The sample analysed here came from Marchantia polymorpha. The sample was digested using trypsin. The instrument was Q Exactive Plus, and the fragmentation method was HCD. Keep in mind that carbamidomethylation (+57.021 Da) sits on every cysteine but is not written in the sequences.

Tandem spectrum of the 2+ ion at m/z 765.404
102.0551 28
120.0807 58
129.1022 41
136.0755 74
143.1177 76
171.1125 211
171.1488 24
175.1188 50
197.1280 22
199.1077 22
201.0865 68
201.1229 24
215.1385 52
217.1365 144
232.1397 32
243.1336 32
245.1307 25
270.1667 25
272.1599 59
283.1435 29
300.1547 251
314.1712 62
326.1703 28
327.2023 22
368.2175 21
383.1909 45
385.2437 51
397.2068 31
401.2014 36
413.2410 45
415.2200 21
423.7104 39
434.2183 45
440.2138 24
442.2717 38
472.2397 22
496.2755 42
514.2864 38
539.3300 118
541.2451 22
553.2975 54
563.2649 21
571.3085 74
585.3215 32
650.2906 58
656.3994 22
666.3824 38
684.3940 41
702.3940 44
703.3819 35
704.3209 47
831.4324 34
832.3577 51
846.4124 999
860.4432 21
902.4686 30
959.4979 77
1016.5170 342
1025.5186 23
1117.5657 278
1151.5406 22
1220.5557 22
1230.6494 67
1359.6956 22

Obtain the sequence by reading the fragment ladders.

A precursor at m/z 765.404 with charge 2+ means a neutral mass of 1528.793 Da.

The y ions, taken from the C-terminus, build up from water plus a proton (19.018):
y1 175.1188: +156.1010 = R
y2 232.1397: +57.0209 = G
y4 434.2183: +202.0786 = a gap that could be A + M, or D + S, or T + T
y5 563.2649: +129.0466 = E
y6 650.2906: +87.0257 = S
y8 846.4124: +196.1218 = a gap that could be P + V
y9 959.4979: +113.0855 = L/I
y10 1016.5170: +57.0191 = G
y11 1117.5657: +101.0487 = T
y12 1230.6494: +113.0837 = L/I
y13 1359.6956: +129.0462 = E
What remains between the final y ion and the whole peptide (MH+)? 170.11 = a gap that could be A + V, or G + L/I

Stepping through the b ions from the N-terminus, beginning from a proton (1.007):
b2 171.1125: +170.1052 = a gap that could be A + V, or G + L/I
b3 300.1547: +129.0422 = E
b4 413.2410: +113.0863 = L/I
b5 514.2864: +101.0454 = T
b6 571.3085: +57.0221 = G
b7 684.3940: +113.0855 = L/I

These singly charged ions give only part of the sequence: [170.1052 Da]ELTGL[196.1218 Da]SE[202.0786 Da]GR. L stands for leucine or isoleucine, which have the same mass.

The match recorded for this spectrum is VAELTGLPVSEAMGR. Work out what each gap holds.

The gap of 170.1052 is VA, calculated 170.106.
The gap of 196.1218 is PV, calculated 196.121.
The gap of 202.0786 is AM, calculated 202.078.
The peptide's calculated mass is 1528.792 Da.

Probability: 0.99
Explained peaks: Imm-E (102.0551) | a2 (143.1177) | b2 (171.1125) | y1 (175.1188) | int PV (197.1280) | int AE (201.0865) | int LT (215.1385) | y2 (232.1397) | int EL (243.1336) | a3 (272.1599) | b3 (300.1547) | int AEL (314.1712) | a4 (385.2437) | int ELTG (401.2014) | b4 (413.2410) | int AELT (415.2200) | y8²⁺ (423.7104) | y4 (434.2183) | b5-H2O (496.2755) | b5 (514.2864) | b6-H2O (553.2975) | y5 (563.2649) | b6 (571.3085) | y6 (650.2906) | a7 (656.3994) | b7-H2O (666.3824) | b7 (684.3940) | y8 (846.4124) | y9 (959.4979) | y10 (1016.5170) | y11 (1117.5657) | y12 (1230.6494) | y13 (1359.6956)